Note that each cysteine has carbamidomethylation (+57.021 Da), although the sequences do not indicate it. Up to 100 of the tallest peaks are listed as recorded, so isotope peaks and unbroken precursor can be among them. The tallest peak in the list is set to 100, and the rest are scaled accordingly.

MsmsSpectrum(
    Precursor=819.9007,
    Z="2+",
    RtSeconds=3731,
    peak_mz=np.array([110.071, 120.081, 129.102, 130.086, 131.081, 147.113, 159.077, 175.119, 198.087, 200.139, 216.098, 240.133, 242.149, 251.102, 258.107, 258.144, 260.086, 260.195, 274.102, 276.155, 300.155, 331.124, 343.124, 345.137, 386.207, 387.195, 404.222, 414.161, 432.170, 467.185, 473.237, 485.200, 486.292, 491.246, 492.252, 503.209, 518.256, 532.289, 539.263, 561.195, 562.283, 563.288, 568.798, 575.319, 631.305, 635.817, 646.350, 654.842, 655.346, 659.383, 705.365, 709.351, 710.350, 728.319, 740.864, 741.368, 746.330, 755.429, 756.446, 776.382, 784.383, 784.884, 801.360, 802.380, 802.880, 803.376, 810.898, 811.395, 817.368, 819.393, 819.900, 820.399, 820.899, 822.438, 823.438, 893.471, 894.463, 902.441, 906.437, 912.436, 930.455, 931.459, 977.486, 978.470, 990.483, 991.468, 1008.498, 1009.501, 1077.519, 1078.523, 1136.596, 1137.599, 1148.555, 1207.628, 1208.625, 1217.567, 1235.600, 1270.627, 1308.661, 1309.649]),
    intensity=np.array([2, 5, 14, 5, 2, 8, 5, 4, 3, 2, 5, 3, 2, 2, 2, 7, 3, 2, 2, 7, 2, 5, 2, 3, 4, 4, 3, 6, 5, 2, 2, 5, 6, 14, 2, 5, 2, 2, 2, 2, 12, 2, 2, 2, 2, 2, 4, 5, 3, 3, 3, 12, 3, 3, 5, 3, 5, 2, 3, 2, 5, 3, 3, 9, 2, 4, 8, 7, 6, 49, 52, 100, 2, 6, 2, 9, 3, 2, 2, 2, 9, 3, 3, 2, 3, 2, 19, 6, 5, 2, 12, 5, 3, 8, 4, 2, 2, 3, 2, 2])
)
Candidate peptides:
1. ASGDTAKDALFASQEK (near certain)
Modifications: none | Theoretical neutral mass: 1637.7897 Da | Precursor error: -1.7 ppm | Matched intensity: 77% | Bonds covered: 15 of 15 | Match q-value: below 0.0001 | Order not shown by the fragments: none
Explained peaks:
147.113  y1
276.155  y2
491.246  y4
562.283  y5
709.351  y6
822.438  y7
893.471  y8
1008.498  y9
1136.596  y10
568.798  y10^2
1207.628  y11
654.842  y12^2
740.864  y14^2
784.383  y15^2
159.077  b2
216.098  b3
331.124  b4
432.170  b5
503.209  b6
631.305  b7
746.330  b8
817.368  b9
930.455  b10
1077.519  b11
539.263  b11^2
1148.555  b12
1235.600  b13
129.102  y1-H2O
130.086  y1-NH3
258.144  y2-H2O
386.207  y3-H2O
473.237  y4-H2O
990.483  y9-H2O
991.468  y9-NH3
198.087  b3-H2O
414.161  b5-H2O
485.200  b6-H2O
728.319  b8-H2O
912.436  b10-H2O
1217.567  b13-H2O
131.081  a2
810.898  prec-H2O^2
819.900  prec^2
200.139  internal-AK
258.107  internal-QE
260.086  internal-SGD
274.102  internal-GDT
300.155  internal-DAL
345.137  internal-SQE
120.081  Imm-F
492.252  y4 iso1
563.288  y5 iso1
655.346  y12^2 iso1
710.350  y6 iso1
741.368  y14^2 iso1
784.884  y15^2 iso1
811.395  prec-H2O^2 iso1
820.399  prec^2 iso1
820.899  prec^2 iso2
823.438  y7 iso1
931.459  b10 iso1
1009.501  y9 iso1
1078.523  b11 iso1
1137.599  y10 iso1
1208.625  y11 iso1

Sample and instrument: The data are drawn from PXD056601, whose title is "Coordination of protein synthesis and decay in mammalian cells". Species: Mus musculus. Protein digestion was performed with trypsin. Spectra were acquired by HCD fragmentation; the instrument was Orbitrap Exploris 480.